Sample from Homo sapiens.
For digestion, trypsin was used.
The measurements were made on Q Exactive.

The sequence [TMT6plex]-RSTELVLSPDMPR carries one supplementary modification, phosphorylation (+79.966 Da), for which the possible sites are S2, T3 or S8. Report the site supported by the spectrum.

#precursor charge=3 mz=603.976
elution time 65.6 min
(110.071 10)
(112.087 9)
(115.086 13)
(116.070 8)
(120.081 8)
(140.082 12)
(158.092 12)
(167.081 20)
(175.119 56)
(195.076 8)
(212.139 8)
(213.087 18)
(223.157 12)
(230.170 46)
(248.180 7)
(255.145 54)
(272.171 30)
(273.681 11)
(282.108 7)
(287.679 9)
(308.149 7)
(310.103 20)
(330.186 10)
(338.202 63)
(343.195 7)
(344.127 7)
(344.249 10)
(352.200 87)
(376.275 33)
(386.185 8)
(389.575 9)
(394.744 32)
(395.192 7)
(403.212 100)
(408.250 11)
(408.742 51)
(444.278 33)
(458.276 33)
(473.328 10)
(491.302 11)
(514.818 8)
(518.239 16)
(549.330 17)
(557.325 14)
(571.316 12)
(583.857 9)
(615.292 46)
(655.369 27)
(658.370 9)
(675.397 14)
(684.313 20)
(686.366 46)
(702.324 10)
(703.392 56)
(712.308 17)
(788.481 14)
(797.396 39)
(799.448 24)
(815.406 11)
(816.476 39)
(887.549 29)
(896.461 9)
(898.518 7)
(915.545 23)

The peptide is [TMT6plex]-RSTELVLS[Phospho]PDMPR, with the modification on S8. Modification at S8 explains b4++ at 352.200, b5++ at 408.742 and b4 at 703.392; modification at T3 does not. With the modification on S8 there is a fit to b4++ at 352.200, b5++ at 408.742 and b4 at 703.392; with it on S2 there is not.

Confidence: 0.99
Identified fragments:
112.087  R-NH3 immonium
158.092  y1-NH3
175.119  y1
213.087  int PD
230.170  cleaved tag
255.145  y2-NH3
272.171  y2
287.679  b3++
308.149  y5++
343.195  b4-H2O++
344.127  int PDM
352.200  b4++
386.185  y3-NH3
403.212  y3
408.742  b5++
458.276  b6++
514.818  b7++
518.239  y4
549.330  b8-H3PO4++
557.325  b3-NH3
571.316  prec-H3PO4+++
615.292  y5
655.369  b10-H3PO4++
675.397  a4
684.313  y6-H3PO4
686.366  b4-NH3
703.392  b4
788.481  a5
797.396  y7-H3PO4
799.448  b5-NH3
816.476  b5
887.549  a6
896.461  y8-H3PO4
898.518  b6-NH3
915.545  b6